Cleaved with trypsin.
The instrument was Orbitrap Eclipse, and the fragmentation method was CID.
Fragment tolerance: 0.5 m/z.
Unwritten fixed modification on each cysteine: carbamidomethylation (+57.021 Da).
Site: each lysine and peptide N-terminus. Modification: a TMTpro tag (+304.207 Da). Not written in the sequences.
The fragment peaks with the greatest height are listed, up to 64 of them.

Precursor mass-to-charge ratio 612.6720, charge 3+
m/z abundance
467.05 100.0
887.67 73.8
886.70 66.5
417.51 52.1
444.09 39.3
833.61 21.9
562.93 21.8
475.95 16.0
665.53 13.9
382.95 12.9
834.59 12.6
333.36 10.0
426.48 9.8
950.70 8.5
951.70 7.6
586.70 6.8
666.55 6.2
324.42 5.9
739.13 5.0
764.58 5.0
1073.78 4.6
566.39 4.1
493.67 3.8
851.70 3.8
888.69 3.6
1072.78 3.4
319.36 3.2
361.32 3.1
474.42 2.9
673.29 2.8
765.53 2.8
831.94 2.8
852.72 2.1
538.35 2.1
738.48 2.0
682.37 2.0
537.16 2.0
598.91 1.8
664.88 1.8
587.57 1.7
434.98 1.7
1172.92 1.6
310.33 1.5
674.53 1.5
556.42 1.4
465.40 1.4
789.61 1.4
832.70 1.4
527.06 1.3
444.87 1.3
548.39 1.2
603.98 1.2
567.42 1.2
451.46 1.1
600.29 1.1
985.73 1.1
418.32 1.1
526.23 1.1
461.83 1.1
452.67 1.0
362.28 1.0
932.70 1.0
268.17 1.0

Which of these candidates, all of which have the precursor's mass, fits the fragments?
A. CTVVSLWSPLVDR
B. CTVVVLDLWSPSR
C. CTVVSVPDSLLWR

C, i.e. CTVVSVPDSLLWR. Matching b and y ions: 11 for A, 7 for B and 18 for C.

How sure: very high, 99%
Labelled peaks: b(3) 2+ (333.36), y(2) (361.32), y(2) iso1 (362.28), b(4) 2+ (382.95), b(5) 2+ (426.48), y(7) 2+ (444.09), b(6)-H2O 2+ (467.05), y(3) (474.42), b(6) 2+ (475.95), y(8) 2+ (493.67), y(9) 2+ (537.16), a(2) (538.35), b(2) (566.39), b(2) iso1 (567.42), y(10) 2+ (586.70), b(3) (665.53), b(3) iso1 (666.55), b(11) 2+ (738.48), b(4) (764.58), b(4) iso1 (765.53), y(6) (789.61), b(5)-H2O (833.61), b(5)-H2O iso1 (834.59), b(5) (851.70), b(5) iso1 (852.72), y(7) (886.70), b(6) (950.70), y(8) (985.73), y(9) (1072.78)